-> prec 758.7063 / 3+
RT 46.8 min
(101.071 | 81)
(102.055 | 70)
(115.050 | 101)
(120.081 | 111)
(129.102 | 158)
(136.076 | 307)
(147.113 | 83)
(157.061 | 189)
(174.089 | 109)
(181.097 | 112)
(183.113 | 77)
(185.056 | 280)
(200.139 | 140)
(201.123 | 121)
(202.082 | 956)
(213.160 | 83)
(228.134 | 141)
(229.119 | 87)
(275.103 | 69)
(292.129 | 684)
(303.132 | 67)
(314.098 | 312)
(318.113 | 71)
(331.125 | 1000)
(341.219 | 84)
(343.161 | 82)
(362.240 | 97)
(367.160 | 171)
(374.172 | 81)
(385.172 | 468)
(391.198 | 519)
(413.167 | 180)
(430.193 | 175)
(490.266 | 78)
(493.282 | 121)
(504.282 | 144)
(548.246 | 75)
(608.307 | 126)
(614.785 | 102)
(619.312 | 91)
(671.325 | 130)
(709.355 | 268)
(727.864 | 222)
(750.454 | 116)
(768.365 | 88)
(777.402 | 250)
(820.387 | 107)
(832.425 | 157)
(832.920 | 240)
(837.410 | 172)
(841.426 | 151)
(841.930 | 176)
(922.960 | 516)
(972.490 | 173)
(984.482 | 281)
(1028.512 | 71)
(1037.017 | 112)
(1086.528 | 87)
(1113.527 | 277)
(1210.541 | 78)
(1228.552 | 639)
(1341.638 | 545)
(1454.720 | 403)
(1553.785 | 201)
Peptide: SNEVYQVLLDEFQTDMSKK
Reliability: 99%
Share of listed intensity explained: 86% | Backbone bonds with an ion: 16 of 18 | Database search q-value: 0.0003 | Protein's organism: Cellulophaga lytica | Precursor neutral mass: 2273.097 Da | Cleavage: one end was not made by the enzyme | Residues whose order the peaks leave open: S1-N2, S17-K18
Ions assigned:
101.071,imm(Q)
102.055,imm(E)
120.081,imm(F)
129.102,y1-H2O
136.076,imm(Y)
147.113,y1
174.089,a2
185.056,b2-NH3
200.139,int QV-CO
201.123,int EV-CO
202.082,b2
213.160,int VL
228.134,int QV
229.119,int EV
292.129,int YQ
303.132,a3
314.098,b3-NH3
331.125,b3
341.219,int QVL
343.161,int NEV
362.240,y3
391.198,int VYQ
413.167,b4-NH3
430.193,b4
490.266,int VYQV
493.282,y4
504.282,int YQVL
608.307,y5
614.785,y10++
671.325,y11++
709.355,y6
727.864,y12++
777.402,y13++
820.387,b7
832.425,y14-H2O++
832.920,y14-NH3++
837.410,y7
841.426,y14++
841.930,y14++ isotope
922.960,y15++
972.490,y16++
984.482,y8
1037.017,y17++
1113.527,y9
1210.541,y10-H2O
1228.552,y10
1341.638,y11
1454.720,y12
1553.785,y13

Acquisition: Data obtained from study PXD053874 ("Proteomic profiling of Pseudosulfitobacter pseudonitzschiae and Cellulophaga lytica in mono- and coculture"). Species listed for the study: Cellulophaga lytica and Pseudosulfitobacter pseudonitzschiae. The sample: material: cells from agar colonies; medium: RMAR agar (1.2% agar). The proteins underwent trypsin digestion. Note that the data were acquired on Orbitrap Exploris 480 with HCD fragmentation.